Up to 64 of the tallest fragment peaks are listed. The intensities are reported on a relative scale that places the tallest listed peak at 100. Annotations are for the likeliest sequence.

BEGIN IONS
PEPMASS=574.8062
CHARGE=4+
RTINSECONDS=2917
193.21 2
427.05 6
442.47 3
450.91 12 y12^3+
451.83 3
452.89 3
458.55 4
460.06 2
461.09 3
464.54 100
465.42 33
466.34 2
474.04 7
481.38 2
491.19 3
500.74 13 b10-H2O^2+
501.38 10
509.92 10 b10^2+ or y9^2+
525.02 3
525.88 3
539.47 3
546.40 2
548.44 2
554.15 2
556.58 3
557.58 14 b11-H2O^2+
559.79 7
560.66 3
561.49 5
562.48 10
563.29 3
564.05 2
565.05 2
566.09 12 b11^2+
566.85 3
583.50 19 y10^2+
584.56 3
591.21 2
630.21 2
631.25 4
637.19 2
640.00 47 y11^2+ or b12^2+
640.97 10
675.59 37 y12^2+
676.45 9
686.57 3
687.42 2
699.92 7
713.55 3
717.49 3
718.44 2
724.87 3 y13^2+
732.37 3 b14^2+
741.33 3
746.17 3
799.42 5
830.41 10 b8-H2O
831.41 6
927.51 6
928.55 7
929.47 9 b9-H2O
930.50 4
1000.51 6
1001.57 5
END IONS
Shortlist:
#1 EAPLHVSNVAIFNAETNKADR 0.90
Mods: none; Backbone bonds with an ion: 4 of 20; Precursor neutral mass: 2295.196 Da

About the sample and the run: Sample conditions: organism: Azotobacter chroococcum; strain: NCIMB 8003; material: cells. Proteolysis: trypsin. Instrument and fragmentation method: Orbitrap Fusion, CID. MS2 resolution: low (0.5 m/z tolerance).